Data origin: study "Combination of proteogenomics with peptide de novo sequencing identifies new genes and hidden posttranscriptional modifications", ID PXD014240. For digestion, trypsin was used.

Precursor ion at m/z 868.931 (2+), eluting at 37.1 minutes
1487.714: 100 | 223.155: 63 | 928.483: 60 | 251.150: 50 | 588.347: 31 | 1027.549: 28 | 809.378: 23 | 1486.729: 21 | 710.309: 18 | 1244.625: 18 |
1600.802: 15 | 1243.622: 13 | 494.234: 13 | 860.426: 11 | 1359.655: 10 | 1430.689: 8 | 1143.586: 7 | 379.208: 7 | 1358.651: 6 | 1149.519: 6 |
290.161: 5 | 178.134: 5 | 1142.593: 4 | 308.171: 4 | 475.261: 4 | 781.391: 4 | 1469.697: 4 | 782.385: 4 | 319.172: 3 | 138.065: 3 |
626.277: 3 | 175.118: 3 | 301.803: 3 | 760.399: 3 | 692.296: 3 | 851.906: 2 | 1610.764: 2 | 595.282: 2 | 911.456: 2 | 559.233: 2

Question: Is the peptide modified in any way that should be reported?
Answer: No.

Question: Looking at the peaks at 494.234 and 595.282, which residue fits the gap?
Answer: Observed 101.048, residue mass 101.048, matched to threonine (T).

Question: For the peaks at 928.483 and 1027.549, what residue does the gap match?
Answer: A gap of 99.066 fits valine (V), residue mass 99.068.

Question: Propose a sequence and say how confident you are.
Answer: HIGADTDVPAGDIGVGSR
Match probability: 0.99

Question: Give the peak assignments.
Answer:
175.118	y1
223.155	a2
251.150	b2
290.161	b3-18
308.171	b3
319.172	y3
379.208	b4
475.261	y5
494.234	b5
588.347	y6
595.282	b6
692.296	b7-18
710.309	b7
760.399	y8
809.378	b8
911.456	y10-17
928.483	y10
1027.549	y11
1149.519	b12
1243.622	y13
1244.625	y13 isotope
1358.651	y14
1359.655	y14 isotope
1469.697	y16-17